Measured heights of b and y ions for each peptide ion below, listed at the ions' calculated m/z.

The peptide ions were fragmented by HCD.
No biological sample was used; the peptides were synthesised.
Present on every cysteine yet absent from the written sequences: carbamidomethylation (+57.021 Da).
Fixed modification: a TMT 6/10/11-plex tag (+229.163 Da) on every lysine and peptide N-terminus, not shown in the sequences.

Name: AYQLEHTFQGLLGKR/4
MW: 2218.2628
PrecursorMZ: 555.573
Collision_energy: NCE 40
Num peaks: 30
175.119 16 y1
295.203 2 y3^2
301.207 26 b1
351.745 2 y4^2
408.287 2 y5^2
436.798 9 y6^2
462.612 3 y10^3
464.271 51 b2
486.261 11 b6^2
500.827 16 y7^2
536.785 7 b7^2
574.361 41 y8^2
589.398 5 y3
592.329 100 b3
610.319 2 b8^2
624.885 62 y9^2
674.348 1 b9^2
682.391 2 b14^3
693.414 21 y10^2
702.482 5 y4
702.859 2 b10^2
705.413 40 b4
757.936 7 y11^2
814.478 3 y12^2
834.456 52 b5
872.588 9 y6
971.515 1 b6
1000.646 6 y7
1147.715 6 y8
1248.763 3 y9

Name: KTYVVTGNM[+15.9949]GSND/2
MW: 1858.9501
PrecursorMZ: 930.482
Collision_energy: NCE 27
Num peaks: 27
248.088 11 y2
335.120 4 y3
392.141 6 y4
539.177 19 y5
575.865 26 b6^2
587.428 26 b1
604.376 11 b7^2
653.220 12 y6
661.398 65 b8^2
688.476 13 b2
710.241 19 y7
734.915 91 b9^2
763.426 51 b10^2
806.942 90 b11^2
811.289 37 y8
851.539 24 b3
863.964 100 b12^2
910.357 16 y9
950.608 64 b4
1009.425 2 y10
1049.676 81 b5
1150.724 41 b6
1207.745 15 b7
1273.536 2 y12
1321.788 21 b8
1468.823 4 b9
1525.845 2 b10

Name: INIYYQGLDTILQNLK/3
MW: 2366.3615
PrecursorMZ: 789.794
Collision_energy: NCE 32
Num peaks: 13
376.276 100 y1
489.360 38 y2
570.381 28 b3
603.403 78 y3
731.461 51 y4
733.445 49 b4
844.545 69 y5
896.508 38 b5
1024.567 57 b6
1081.588 55 b7
1194.672 21 b8
1309.699 25 b9
1410.747 15 b10

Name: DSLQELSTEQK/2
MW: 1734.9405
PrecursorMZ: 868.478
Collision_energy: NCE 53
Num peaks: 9
345.197 100 b1
376.276 12 y1
432.229 76 b2
504.334 6 y2
545.313 30 b3
633.377 2 y3
673.372 24 b4
802.414 11 b5
915.498 2 b6

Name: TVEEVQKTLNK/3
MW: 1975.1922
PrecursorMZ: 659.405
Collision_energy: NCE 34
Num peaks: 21
331.218 87 b1
376.276 57 y1
430.286 40 b2
490.319 59 y2
559.329 68 b3
595.387 9 y6^2
603.403 41 y3
636.882 20 b7^2
644.921 16 y7^2
687.406 25 b8^2
688.371 100 b4
704.450 59 y4
709.443 11 y8^2
743.948 7 b9^2
773.964 11 y9^2
787.440 46 b5
800.969 8 b10^2
823.498 19 y10^2
915.498 32 b6
1061.708 10 y5
1373.804 4 b8

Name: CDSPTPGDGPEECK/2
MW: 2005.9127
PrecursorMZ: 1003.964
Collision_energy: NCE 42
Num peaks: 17
376.276 22 y1
390.201 29 b1
505.228 100 b2
536.306 27 y2
592.260 28 b3
609.287 3 y9^2
665.349 14 y3
689.313 5 b4
790.360 14 b5
891.444 7 y5
944.435 2 b7
948.466 31 y6
1059.461 10 b8
1063.493 4 y7
1116.483 1 b9
1120.514 3 y8
1217.567 9 y9

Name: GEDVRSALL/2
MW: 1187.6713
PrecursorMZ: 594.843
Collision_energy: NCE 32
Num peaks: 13
132.102 2 y1
245.186 5 y2
287.192 2 b1
393.719 10 b5^2
416.234 5 b2
437.235 3 b6^2
472.754 8 b7^2
529.296 12 b8^2
531.261 100 b3
559.356 2 y5
630.330 4 b4
658.425 74 y6
773.452 2 y7

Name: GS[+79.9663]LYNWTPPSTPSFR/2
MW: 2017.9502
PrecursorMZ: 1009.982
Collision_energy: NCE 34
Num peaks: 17
175.119 28 y1
287.192 18 b1
322.187 7 y2
454.190 7 b2
506.272 22 y4
567.274 2 b3
607.320 6 y5
694.352 5 y6
730.337 6 b4
791.405 10 y7
844.380 9 b5
888.457 100 y8
989.505 27 y9
1175.584 14 y10
1289.627 11 y11
1452.691 10 y12
1565.775 7 y13

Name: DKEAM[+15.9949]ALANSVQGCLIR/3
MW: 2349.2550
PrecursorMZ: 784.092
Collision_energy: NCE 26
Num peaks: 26
175.119 25 y1
345.197 17 b1
351.731 8 b2^2
416.252 25 b3^2
451.771 14 b4^2
525.289 27 b5^2
560.807 49 b6^2
561.318 20 y4
617.349 97 b7^2
618.339 50 y5
652.868 100 b8^2
709.889 48 b9^2
746.398 43 y6
753.405 41 b10^2
802.940 45 b11^2
845.466 21 y7
866.969 34 b12^2
895.480 8 b13^2
932.498 22 y8
975.495 8 b14^2
1003.540 9 y16^2
1032.037 10 b15^2
1046.541 40 y9
1088.579 14 b16^2
1117.578 33 y10
1230.662 7 y11

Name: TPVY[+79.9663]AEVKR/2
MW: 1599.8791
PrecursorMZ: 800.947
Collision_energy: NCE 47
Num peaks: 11
175.119 76 y1
331.218 100 b1
527.339 24 b3
532.377 25 y2
587.315 6 y7^2
631.445 31 y3
635.842 11 y8^2
760.488 7 y4
770.369 6 b4
831.525 8 y5
1270.676 5 y8

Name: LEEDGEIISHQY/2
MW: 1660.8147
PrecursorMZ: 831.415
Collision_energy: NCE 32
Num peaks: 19
182.081 3 y1
310.140 12 y2
343.254 9 b1
447.199 23 y3
472.297 10 b2
534.231 17 y4
601.339 9 b3
647.315 5 y5
676.848 8 b10^2
716.366 33 b4
740.878 22 b11^2
760.399 2 y6
773.388 10 b5
902.430 100 b6
946.463 2 y8
1015.515 70 b7
1128.599 37 b8
1215.631 33 b9
1352.690 2 b10

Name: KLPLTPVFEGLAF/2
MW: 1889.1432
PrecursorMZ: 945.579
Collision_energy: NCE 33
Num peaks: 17
166.086 2 y1
237.123 5 y2
554.878 1 b6^2
587.428 9 b1
604.413 45 b7^2
677.947 27 b8^2
700.512 12 b2
742.468 35 b9^2
770.979 100 b10^2
827.521 26 b11^2
863.039 9 b12^2
879.461 2 y8
910.649 6 b4
1011.697 19 b5
1207.818 6 b7
1354.886 2 b8
1540.950 1 b10

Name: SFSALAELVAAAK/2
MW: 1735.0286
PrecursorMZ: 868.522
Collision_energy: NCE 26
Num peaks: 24
317.202 19 b1
376.276 69 y1
447.313 63 y2
464.271 24 b2
518.350 69 y3
551.303 21 b3
589.387 100 y4
622.340 40 b4
688.456 68 y5
735.424 60 b5
801.540 47 y6
806.461 54 b6
930.582 43 y7
935.504 69 b7
1001.619 63 y8
1048.588 61 b8
1114.703 30 y9
1147.656 81 b9
1185.740 12 y10
1218.693 55 b10
1272.772 19 y11
1289.730 43 b11
1360.767 25 b12
1419.841 14 y12